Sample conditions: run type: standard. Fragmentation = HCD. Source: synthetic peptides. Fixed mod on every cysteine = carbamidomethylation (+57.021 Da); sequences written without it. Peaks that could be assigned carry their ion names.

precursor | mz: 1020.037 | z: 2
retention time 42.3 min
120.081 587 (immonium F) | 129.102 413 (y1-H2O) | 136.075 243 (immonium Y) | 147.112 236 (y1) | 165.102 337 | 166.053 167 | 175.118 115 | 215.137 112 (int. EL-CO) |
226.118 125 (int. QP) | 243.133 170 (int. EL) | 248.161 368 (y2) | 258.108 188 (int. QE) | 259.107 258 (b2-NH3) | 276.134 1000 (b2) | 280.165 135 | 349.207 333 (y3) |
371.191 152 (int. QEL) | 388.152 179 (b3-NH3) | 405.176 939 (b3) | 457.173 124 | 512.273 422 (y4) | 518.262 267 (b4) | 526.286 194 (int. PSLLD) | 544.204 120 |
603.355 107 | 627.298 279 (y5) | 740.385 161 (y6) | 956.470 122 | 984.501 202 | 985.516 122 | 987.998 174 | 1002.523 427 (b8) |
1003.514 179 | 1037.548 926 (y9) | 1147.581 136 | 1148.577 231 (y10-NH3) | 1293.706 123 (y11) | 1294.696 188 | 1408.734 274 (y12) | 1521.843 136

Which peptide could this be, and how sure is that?
FQELLDKQPSLLDYTTK - 99%

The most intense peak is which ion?
m/z 276.134 is b2: the first 2 residues (FQ), charge 1+.

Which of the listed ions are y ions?
y1, y2, y3, y4, y5, y6, y9, y11 and y12.